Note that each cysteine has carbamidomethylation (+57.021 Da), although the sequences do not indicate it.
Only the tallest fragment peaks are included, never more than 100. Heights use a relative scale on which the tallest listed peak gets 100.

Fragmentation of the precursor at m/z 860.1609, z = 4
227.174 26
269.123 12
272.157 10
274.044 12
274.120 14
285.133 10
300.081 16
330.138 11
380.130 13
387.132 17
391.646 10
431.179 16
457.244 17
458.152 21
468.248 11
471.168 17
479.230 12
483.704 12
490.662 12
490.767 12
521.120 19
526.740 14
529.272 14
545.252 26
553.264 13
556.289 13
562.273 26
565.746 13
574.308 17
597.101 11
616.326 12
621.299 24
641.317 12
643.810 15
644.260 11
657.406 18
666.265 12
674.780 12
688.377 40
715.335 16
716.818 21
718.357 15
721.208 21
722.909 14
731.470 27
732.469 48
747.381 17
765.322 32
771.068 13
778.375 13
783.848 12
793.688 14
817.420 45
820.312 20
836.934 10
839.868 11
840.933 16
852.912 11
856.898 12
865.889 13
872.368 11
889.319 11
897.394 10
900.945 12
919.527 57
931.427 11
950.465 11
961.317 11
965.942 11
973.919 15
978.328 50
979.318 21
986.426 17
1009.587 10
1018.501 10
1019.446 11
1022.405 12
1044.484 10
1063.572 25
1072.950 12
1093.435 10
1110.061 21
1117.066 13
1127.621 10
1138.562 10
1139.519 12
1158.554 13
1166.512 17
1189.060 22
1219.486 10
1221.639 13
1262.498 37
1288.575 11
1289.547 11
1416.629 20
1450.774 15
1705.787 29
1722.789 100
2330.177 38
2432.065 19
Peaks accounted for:
y7: 731.470
y9 +GM: 919.527
y11 +GS: 1063.572
y13 +GT: 1221.639
y18²⁺: 836.934
y23²⁺: 1110.061
b8: 978.328
b10 +LQ: 1219.486
b23: 2432.065
b25²⁺ +SG: 1288.575
y6-NH3: 657.406
y12-NH3²⁺: 574.308
y24-NH3: 2330.177
b8-NH3: 961.317
b17-H2O²⁺: 986.426
Candidate sequences:
* KE(-h2o)SESCDCLQGFQLTHSLGGGTGSGMGTLLISK | 0.10
* KESE(-h2o)SCDCLQGFQLTHSLGGGTGSGMGTLLISK | 0.10
* KESESCD(-h2o)CLQGFQLTHSLGGGTGSGMGTLLISK | 0.10
Same sequence; the site is what is uncertain.
Observed mass: 3436.614 Da

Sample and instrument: The sample was prepared from Mus musculus. Conditions of this sample: material: sperm from caudal epididymis; time: 8 weeks old; multiplexed genotypes: Tmem232 knockout and wild type. Cleavage enzyme: trypsin. Spectra from timsTOF Pro. Processing: isotope clusters collapsed and converted to charge 1; other peaks left as measured.